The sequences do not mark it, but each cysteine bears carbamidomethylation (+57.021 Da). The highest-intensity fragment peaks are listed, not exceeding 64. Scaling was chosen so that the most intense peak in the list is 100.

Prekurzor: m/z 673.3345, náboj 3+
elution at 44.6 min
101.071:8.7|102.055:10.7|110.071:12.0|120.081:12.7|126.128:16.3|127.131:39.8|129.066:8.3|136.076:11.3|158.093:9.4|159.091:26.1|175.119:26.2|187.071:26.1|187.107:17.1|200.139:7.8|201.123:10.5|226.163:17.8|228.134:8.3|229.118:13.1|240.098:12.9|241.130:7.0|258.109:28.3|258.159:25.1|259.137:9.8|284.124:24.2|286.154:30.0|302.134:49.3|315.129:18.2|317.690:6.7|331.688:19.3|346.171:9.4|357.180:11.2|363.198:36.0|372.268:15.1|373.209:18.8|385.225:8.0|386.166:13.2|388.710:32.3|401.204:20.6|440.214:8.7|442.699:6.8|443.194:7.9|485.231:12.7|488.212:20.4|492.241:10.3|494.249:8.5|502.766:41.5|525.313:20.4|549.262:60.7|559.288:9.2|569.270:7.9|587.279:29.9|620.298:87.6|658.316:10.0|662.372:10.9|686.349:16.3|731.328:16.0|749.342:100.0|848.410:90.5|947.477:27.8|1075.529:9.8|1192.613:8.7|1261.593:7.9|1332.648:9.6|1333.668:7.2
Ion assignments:
- 175.119: y1
- 363.198: y3
- 492.241: y4
- 549.262: y5
- 620.298: y6
- 749.342: y7
- 848.410: y8
- 947.477: y9
- 1075.529: y10
- 1261.593: y12
- 1332.648: y13
- 187.107: b2
- 302.134: b3
- 401.204: b4
- 587.279: b5
- 686.349: b6
- 158.093: y1-NH3
- 258.159: y2-H2O
- 259.137: y2-NH3
- 346.171: y3-NH3
- 731.328: y7-H2O
- 284.124: b3-H2O
- 569.270: b5-H2O
- 373.209: a4
- 559.288: a5
- 129.066: int AG
- 187.071: int GE
- 200.139: int QV-CO
- 201.123: int VE-CO
- 228.134: int QV
- 229.118: int VE
- 240.098: int EQ-H2O
- 258.109: int EQ
- 286.154: int VW
- 315.129: int GEQ
- 385.225: int VWV
- 386.166: int AGEQ
- 488.212: int SDVW
- 101.071: Imm-Q
- 102.055: Imm-E
- 159.091: Imm-W
Call: VSDVWVAGEQVVEAGESTR
Confidence: 99%
Not ruled out: none
Modified residues: none; Elemental formula: C86H136N24O32; Calculated mass: 2016.9752 Da; Precursor error: +3.2 ppm; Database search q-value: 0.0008; Precursor neutral mass: 2016.982 Da

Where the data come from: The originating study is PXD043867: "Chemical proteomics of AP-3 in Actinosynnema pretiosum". The sample is from Actinosynnema pretiosum. Conditions of this sample: strain: ATCC 31280; material: mycelium cell lysate; genotype: wild type; extract: photoaffinity probe pull-down, streptavidin enrichment; tmt mix: dead-YNE control probe (126) and QG-YNE AP-3 probe (127). Digestion was done with trypsin. Run on Orbitrap Fusion Lumos, fragmented with HCD.